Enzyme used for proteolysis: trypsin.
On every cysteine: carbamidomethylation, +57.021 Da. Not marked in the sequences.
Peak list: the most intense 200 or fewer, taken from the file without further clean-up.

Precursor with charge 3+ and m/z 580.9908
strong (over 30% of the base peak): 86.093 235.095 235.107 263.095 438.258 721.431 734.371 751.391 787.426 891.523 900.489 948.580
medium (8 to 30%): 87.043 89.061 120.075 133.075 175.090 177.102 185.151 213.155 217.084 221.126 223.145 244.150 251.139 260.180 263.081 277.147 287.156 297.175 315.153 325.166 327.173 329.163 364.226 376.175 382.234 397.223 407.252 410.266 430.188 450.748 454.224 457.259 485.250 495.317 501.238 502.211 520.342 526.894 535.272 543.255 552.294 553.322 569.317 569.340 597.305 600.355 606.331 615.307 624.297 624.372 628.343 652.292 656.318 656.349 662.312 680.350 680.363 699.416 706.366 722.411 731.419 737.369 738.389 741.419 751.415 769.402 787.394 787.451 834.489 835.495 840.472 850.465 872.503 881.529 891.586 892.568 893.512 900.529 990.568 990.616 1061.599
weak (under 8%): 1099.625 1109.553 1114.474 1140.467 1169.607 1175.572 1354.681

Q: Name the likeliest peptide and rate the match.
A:
  PGGLLNQAVGLSNLFIK (prob. 99%)

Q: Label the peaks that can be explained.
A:
- 891.523: y8
- 438.258: b5
- 721.431: y6
- 86.093: L/I immonium
- 734.371: b8-17
- 680.363: b7
- 990.616: y9
- 535.272: b6-17
- 850.465: b9
- 407.252: y3
- 552.294: b6
- 410.266: a5
- 751.415: b8
- 520.342: y4
- 834.489: y7
- 1061.599: y10

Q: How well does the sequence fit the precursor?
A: Since the calculated m/z is 581.0051, the error works out to -24.6 ppm.

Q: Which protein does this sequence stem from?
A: Peptidase S41 (B0X56_03870, A0ABD6QXG8, Helicobacter pylori), residues 248 to 264 (not unique: other genes encoding it, 39).

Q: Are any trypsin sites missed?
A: No missed cleavages.